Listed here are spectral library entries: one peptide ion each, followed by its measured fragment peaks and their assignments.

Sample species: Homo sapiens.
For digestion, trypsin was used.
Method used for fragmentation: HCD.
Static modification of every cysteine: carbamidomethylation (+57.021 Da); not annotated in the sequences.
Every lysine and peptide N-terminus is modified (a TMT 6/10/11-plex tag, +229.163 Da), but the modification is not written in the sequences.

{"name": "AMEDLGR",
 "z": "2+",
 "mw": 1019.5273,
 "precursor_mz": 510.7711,
 "x": [110.071, 112.087, 115.087, 116.071, 133.043, 147.113, 158.092, 172.108, 173.092, 173.150, 175.119, 188.160, 201.124, 215.114, 230.170, 232.141, 234.145, 261.090, 273.120, 273.212, 288.202, 290.146, 301.208, 315.259, 328.198, 343.255, 345.225, 362.205, 375.236, 376.118, 376.276, 390.201, 432.248, 457.297, 460.251, 472.298, 503.284, 533.297, 561.290, 570.381, 571.384, 604.339, 616.370, 632.329, 645.350, 646.362, 676.318, 678.341, 699.427, 700.426, 717.436, 720.335, 731.397, 733.379, 761.367, 787.460, 789.402, 791.367, 845.386, 846.383, 848.391, 862.410, 863.400, 866.403],
 "I": [60, 176, 79, 141, 33, 145, 334, 65, 33, 32, 871, 55, 36, 167, 501, 89, 37, 36, 33, 117, 31, 244, 142, 47, 75, 96, 741, 48, 45, 104, 33, 102, 155, 82, 107, 93, 71, 62, 162, 46, 62, 162, 40, 84, 38, 75, 1000, 34, 46, 85, 36, 98, 126, 93, 98, 39, 80, 124, 43, 101, 38, 56, 368, 88],
 "annotation": ["", "immonium R-NH3", "", "", "", "", "y1-NH3", "", "", "", "y1", "", "", "y2-NH3", "tag ion", "y2", "", "internal-ME", "", "a1", "", "", "b1", "", "y3-NH3", "", "y3", "", "", "internal-MED", "", "", "b2", "", "y4", "", "", "a3", "b3", "", "", "", "", "", "", "", "b4", "", "", "", "", "y6", "", "", "", "", "b5", "", "", "", "", "", "", ""]}
Posterior probability: 99%

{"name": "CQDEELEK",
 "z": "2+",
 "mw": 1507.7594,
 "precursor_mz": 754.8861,
 "x": [110.071, 112.087, 120.081, 136.076, 173.150, 175.119, 175.156, 186.153, 188.160, 212.103, 227.910, 230.170, 248.181, 255.146, 272.172, 362.206, 376.276, 379.740, 390.201, 407.226, 490.264, 505.319, 518.259, 585.328, 601.387, 618.403, 633.286, 641.870, 647.319, 677.345, 722.898, 730.431, 734.336, 745.879, 747.449, 748.364, 762.326, 804.399, 858.481, 863.379, 874.437, 876.402, 876.495, 877.407, 891.371, 958.551, 976.466, 991.518, 1002.497, 1004.457, 1024.480, 1072.601, 1102.549, 1119.568, 1133.499, 1139.555, 1151.513, 1169.644, 1279.600, 1333.625, 1334.624, 1336.623, 1350.649, 1351.642],
 "I": [283, 42, 129, 53, 50, 125, 55, 34, 96, 69, 41, 1000, 30, 37, 47, 121, 357, 29, 185, 29, 35, 149, 84, 180, 44, 117, 354, 55, 116, 30, 31, 41, 37, 84, 89, 34, 125, 37, 30, 84, 39, 47, 182, 114, 321, 39, 35, 105, 51, 137, 45, 34, 45, 77, 171, 58, 55, 37, 139, 69, 106, 64, 179, 514],
 "annotation": ["", "", "", "", "", "", "", "", "", "", "", "tag ion", "", "", "", "a1", "y1", "", "b1", "", "a2", "y2", "b2", "", "", "y3", "b3", "", "", "", "", "", "a4", "prec-H2O++", "y4", "", "b4", "", "y5-H2O", "a5", "", "", "y5", "", "b5", "", "a6", "y6", "", "b6", "", "", "y7-NH3", "y7", "b7", "", "", "", "", "", "", "", "", ""]}
Posterior probability: 99%